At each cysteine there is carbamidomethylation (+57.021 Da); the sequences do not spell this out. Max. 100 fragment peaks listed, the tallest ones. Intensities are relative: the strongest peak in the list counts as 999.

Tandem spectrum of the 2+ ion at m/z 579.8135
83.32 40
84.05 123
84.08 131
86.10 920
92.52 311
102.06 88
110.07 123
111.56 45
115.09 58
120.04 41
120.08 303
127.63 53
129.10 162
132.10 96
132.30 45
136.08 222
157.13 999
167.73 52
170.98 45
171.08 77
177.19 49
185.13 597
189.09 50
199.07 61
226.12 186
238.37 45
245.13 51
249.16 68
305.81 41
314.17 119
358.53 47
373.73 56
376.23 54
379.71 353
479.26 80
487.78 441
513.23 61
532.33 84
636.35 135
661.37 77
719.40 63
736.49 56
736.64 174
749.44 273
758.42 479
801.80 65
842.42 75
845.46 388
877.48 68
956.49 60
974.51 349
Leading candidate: ALESPERPFL (0.99)
Calculated mass: 1157.6081 Da; Precursor mass error: +3.8 ppm; Matched intensity: 60%; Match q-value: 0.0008; Precursor neutral mass: 1157.612 Da
Fragment matches:
a2	157.13
immonium L/I	86.10
b2	185.13
y6	758.42
y7	845.46
y6^2	379.71
y8	974.51
immonium F	120.08
immonium E-H2O	84.05
b3	314.17
y1	132.10
immonium E	102.06
y4	532.33
y5	661.37
y8-H2O	956.49
y3	376.23
internal PF	245.13

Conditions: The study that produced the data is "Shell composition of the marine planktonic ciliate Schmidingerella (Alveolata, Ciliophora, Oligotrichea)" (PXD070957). Digested with trypsin. Instrument used: Q Exactive. Fragmentation used: HCD.